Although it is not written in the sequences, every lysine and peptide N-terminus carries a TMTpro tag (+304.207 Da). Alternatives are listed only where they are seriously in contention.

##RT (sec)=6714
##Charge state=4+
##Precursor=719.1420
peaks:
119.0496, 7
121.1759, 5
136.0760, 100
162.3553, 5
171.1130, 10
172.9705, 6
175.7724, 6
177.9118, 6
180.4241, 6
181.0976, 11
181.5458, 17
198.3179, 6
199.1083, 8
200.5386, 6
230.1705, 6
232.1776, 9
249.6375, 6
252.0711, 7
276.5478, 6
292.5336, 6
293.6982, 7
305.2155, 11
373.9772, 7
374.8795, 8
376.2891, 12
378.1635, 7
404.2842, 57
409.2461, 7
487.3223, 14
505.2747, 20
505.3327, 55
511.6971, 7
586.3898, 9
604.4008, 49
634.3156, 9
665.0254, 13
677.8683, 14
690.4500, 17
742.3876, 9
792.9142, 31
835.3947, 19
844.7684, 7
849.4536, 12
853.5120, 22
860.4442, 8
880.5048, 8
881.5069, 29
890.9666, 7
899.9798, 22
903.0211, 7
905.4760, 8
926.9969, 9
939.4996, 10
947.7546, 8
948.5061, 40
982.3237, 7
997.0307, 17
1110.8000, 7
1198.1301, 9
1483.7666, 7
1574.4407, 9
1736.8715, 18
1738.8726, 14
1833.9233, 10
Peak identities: 505.2747 y5; 634.3156 y6 +E; 835.3947 y8 +SN; 677.8683 y10^2 +SK; 1483.7666 y11 +E; 742.3876 y11^2; 792.9142 y12^2 +T; 849.4536 y13^2 +I; 899.9798 y14^2 +T; 948.5061 y15^2 +P; 997.0307 y16^2 +P; 665.0254 y16^3; 404.2842 b1 +V; 505.3327 b2 +T; 604.4008 b3 +V; 881.5069 b5 +NY; 890.9666 y14-18^2; 939.4996 y15-18^2; 487.3223 b2-18; 586.3898 b3-18; 376.2891 a1; 853.5120 a5; 171.1130 int PT-28; 181.0976 int PT-18; 199.1083 int PT; 409.2461 int PPTI; 136.0760 Y immonium; 305.2155 tag ion
Rank 1: VTVNYPPTITESKSNEATTGR 99%
Calculated monoisotopic mass: 2872.5427 Da
Precursor error: -1.3 ppm
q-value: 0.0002
From protein: Limbic system-associated membrane protein (Lsamp, Q8BLK3)
Protein's organism: Mus musculus

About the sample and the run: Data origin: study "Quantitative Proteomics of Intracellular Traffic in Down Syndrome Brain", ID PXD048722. Biological source: Mus musculus. Sample conditions: strain: Ts65Dn x B6C3F1 offspring; material: cerebral cortex synaptic fraction; extract: Triton-insoluble synaptic fraction. Protein cleavage by trypsin. Mass spectrometer used: Orbitrap Fusion.